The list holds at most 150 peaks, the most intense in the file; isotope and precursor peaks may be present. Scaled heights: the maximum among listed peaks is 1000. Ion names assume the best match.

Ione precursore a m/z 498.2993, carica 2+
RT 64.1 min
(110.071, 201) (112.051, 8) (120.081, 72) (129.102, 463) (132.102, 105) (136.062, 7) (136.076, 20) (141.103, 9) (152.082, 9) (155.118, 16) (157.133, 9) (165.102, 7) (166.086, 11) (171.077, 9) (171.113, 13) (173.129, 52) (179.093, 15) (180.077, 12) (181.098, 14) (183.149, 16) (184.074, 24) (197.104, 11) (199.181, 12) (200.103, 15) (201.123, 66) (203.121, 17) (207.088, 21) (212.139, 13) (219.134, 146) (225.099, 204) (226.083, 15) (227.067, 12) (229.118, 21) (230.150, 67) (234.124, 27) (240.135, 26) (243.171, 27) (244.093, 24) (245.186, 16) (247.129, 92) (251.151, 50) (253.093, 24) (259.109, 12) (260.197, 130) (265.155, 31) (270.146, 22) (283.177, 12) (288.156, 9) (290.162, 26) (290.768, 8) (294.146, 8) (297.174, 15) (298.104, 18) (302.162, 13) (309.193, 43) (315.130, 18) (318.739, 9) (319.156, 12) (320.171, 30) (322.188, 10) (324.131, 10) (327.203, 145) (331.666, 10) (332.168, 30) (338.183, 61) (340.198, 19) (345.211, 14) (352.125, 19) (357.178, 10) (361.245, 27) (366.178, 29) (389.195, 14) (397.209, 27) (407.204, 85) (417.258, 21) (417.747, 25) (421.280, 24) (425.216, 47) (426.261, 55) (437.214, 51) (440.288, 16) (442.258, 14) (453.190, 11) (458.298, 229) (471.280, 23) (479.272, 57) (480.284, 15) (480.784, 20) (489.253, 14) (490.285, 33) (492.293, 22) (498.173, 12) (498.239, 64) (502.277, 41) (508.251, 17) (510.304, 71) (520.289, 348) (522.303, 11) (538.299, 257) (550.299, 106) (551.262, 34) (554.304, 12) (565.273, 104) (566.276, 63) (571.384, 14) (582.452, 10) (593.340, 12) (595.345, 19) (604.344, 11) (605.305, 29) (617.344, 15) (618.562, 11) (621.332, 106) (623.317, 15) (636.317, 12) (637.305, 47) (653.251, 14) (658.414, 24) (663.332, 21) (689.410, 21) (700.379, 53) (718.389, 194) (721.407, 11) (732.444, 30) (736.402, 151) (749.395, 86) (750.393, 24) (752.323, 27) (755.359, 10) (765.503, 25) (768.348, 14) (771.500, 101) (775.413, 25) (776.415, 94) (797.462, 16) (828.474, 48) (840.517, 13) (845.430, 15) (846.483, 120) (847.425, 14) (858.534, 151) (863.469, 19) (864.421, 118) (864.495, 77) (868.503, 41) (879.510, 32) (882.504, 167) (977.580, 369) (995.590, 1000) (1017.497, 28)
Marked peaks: precursor at 995.590 | b5-H2O at 520.289 | b5 at 538.299 | y4 at 458.298 | b2 at 225.099 | imm H at 110.071 | b7-H2O at 718.389 | b7 at 736.402 | y8 at 858.534 | int PTK at 327.203 | y2 at 260.197 | b8-H2O at 846.483 | y1 at 132.102 | y7 at 771.500 | b4-H2O at 407.204 | b8 at 864.495 | a5 at 510.304 | b3 at 338.183 | b4 at 425.216 | int PTK-H2O at 309.193 | b3-H2O at 320.171 | y3 at 361.245 | y2-NH3 at 243.171 | y6 at 658.414 | int SIS-H2O at 270.146 | b2-H2O at 207.088 | y4-H2O at 440.288 | b6-H2O at 617.344 | y5 at 571.384 | y8-H2O at 840.517 | a2 at 197.104 | int SIS at 288.156
Suggested sequence: HSISIPTKL (high, 99%)
Modified residues: none | Elemental formula: C45H78N12O13 | Error: +2.9 ppm | Intensity explained: 48% | Backbone bonds with an ion: 8 of 8 | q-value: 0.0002 | Protein: Centrosome-associated protein 350 (CEP350, Q5VT06) | Location: 2945-2953 | Taxon: Homo sapiens | Measured neutral mass: 994.584 Da

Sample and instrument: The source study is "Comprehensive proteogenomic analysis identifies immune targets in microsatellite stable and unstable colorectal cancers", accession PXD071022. Sampled organism(s): Homo sapiens. Sample details: material: primary tumor tissue (colon); clinical group: colorectal adenocarcinoma; extract: HLA class I peptides (W6/32 immunoprecipitation). Enzyme: none (no digestion step). Instrument used: Orbitrap Ascend.